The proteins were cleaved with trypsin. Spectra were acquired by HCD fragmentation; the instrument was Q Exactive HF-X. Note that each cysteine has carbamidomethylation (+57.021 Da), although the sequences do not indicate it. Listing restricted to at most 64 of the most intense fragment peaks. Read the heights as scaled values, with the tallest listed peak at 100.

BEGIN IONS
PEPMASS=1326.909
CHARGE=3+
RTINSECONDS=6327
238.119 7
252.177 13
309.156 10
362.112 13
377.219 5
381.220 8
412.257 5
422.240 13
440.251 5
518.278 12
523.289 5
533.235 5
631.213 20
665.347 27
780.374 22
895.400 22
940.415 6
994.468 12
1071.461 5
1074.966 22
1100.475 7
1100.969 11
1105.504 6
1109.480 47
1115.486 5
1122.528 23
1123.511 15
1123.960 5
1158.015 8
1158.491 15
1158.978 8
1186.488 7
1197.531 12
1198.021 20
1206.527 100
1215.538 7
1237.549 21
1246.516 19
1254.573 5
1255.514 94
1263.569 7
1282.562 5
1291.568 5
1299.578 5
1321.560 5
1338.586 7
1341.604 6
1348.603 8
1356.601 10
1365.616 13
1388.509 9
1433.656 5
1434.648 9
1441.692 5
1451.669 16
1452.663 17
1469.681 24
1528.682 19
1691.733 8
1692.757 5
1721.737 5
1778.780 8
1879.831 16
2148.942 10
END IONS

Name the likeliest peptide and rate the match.
AGPTLTDENGDDLGLPPS[+79.9663]PGDTSYYQDQVDDFHEAR[+6.0201]
Estimated confidence: 99%

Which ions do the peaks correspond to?
| m/z | ion |
|---|---|
| 1206.527 | y21-H3PO4 2+ |
| 1255.514 | y21 2+ |
| 1109.480 | y19-H3PO4 2+ |
| 665.347 | y5 |
| 1469.681 | b15 |
| 1122.528 | y9 |
| 1074.966 | y18 2+ |
| 895.400 | y7 |
| 780.374 | y6 |
| 1237.549 | y10 |
| 631.213 | int PPS[+79.9663]PGD |
| 1246.516 | y21-H2O 2+ |
| 1528.682 | y12 |
| 1452.663 | b15-NH3 |
| 1879.831 | y15 |
| 1451.669 | b15-H2O |
| 1158.491 | a12 |
| 362.112 | int PPS[+79.9663] |
| 422.240 | b5-H2O |
| 252.177 | y2 |
| 1365.616 | y11 |
| 518.278 | y4 |
| 994.468 | y8 |
| 2148.942 | y18 |
| 309.156 | b4-H2O |
| 1356.601 | b14 |
| 1778.780 | y14 |
| 381.220 | y3 |
| 1691.733 | y13 |
| 1158.015 | y20-H3PO4 2+ |
| 1338.586 | b14-H2O |
| 1186.488 | b12 |
| 940.415 | y15 2+ |
| 1105.504 | y9-NH3 |
| 523.289 | b6-H2O |
| 1441.692 | a15 |
| 412.257 | a5 |
| 440.251 | b5 |
| 1071.461 | b11 |
| 1299.578 | b13 |

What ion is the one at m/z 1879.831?
That's y15 at m/z 1879.831, in other words the last 15 residues (TSYYQDQVDDFHEAR), charge 1+.

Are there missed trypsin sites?
No missed sites.

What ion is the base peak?
m/z 1206.527 is y21-H3PO4 2+: the last 21 residues (PPSPGDTSYYQDQVDDFHEAR), charge 2+ after loss of phosphoric acid.

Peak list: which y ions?
y2, y3, y4, y5, y6, y7, y8, y9, y10, y11, y12, y13, y14, y15, y18 and y21.